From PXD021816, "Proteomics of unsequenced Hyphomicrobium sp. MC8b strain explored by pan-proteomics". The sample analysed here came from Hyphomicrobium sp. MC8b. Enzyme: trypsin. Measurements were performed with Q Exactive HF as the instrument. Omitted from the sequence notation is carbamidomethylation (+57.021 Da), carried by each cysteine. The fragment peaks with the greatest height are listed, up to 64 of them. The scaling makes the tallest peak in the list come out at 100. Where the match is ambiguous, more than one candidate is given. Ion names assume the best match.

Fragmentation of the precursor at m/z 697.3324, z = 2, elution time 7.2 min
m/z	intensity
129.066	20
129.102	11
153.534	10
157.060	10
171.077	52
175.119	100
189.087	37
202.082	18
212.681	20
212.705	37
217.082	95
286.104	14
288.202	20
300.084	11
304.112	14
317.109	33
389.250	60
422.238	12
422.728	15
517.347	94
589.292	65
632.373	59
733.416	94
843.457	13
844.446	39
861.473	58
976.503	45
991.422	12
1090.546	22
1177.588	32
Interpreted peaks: y_1 +R at 175.12; y_2 +I at 288.20; y_3 +T at 389.25; y_4 +K at 517.35; y_5 +D at 632.37; y_6 +T at 733.42; y_7 +Q at 861.47; y_8 +D at 976.50; y_9 +N at 1090.55; y_10 +S at 1177.59; y_10^2 at 589.29; b_2 +TD at 217.08; b_3 +S at 304.11; y_7-H2O at 843.46; y_7-NH3 at 844.45; y_7-H2O^2 at 422.24; y_7-NH3^2 at 422.73; b_3-H2O at 286.10; a_2 at 189.09; SN internal at 202.08; DSN internal at 317.11
Possible sequences: {"TDSNDQTDKTIR": 0.99}
Formula: C54H92N18O25 | Calculated mass: 1392.6481 Da | Mass error: +1.5 ppm | Share of listed intensity explained: 84% | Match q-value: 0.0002 | Order not fixed by the main ion series: T1-D2